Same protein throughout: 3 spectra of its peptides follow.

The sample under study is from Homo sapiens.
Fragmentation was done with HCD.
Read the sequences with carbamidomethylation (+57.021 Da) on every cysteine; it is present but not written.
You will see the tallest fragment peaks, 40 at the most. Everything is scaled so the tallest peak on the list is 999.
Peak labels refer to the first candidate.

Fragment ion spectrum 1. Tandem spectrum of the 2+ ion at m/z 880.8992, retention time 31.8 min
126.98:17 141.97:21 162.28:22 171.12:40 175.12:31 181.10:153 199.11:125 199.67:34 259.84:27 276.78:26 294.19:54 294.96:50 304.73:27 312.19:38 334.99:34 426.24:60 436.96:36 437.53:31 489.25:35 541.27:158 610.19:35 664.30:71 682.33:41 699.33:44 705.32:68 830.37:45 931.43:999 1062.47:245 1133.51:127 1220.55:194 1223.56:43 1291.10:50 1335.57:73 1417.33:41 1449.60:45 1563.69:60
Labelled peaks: y8 (931.43), y9 (1062.47), y11 (1220.55), b5 (541.27), b2-H2O (181.10), y10 (1133.51), b2 (199.11), y12 (1335.57), y6 (705.32), b4 (426.24), b3-H2O (294.19), y13 (1449.60), a2 (171.12), b3 (312.19), y4 (489.25), y1 (175.12)
Proposed sequence: PTLNDSAMPESEENAR - almost certain, 99%

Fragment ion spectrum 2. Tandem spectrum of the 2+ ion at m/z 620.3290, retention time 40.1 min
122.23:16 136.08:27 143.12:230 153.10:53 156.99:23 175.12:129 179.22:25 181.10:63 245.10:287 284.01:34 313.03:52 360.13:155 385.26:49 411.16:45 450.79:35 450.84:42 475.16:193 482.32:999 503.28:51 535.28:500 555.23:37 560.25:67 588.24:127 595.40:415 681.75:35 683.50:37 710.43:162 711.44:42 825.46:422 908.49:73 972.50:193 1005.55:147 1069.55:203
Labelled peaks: y4 (482.32), y9(2+) (535.28), y7 (825.46), y5 (595.40), internal PM[Oxidation] (245.10), a2 (143.12), y9 (1069.55), internal PM[Oxidation]DD (475.16), y8 (972.50), y6 (710.43), internal PM[Oxidation]D (360.13), y9-CH4SO (1005.55), y1 (175.12), internal PM[Oxidation]DDI (588.24), y8-CH4SO (908.49), b2-H2O (153.10), y9-CH4SO(2+) (503.28), y3 (385.26)
Proposed sequence: GIPM[Oxidation]DDIPPLR - almost certain, 99%

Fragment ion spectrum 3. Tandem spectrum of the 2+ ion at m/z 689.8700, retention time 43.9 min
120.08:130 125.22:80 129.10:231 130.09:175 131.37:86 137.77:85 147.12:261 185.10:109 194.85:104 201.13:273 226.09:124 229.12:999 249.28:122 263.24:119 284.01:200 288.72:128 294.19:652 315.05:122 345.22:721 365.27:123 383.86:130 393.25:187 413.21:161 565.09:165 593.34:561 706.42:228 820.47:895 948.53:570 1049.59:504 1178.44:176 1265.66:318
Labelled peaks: b2 (229.12), y7 (820.47), y2 (294.19), y8 (948.53), y5 (593.34), y11 (1265.66), a2 (201.13), y1 (147.12), y1-H2O (129.10), y6 (706.42), y3 (393.25), y1-NH3 (130.09), b4-H2O (413.21), imm. F (120.08)
Proposed sequence: IN[Deamidated]TTQNIAEVFK - almost certain, 99%

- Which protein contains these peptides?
  Mucin-15 (MUC15, Q8N387).

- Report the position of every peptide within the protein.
  INTTQNIAEVFK (29-40), PTLNDSAMPESEENAR (304-319), GIPMDDIPPLR (321-331).

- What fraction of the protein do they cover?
  39 out of 334 residues (12%).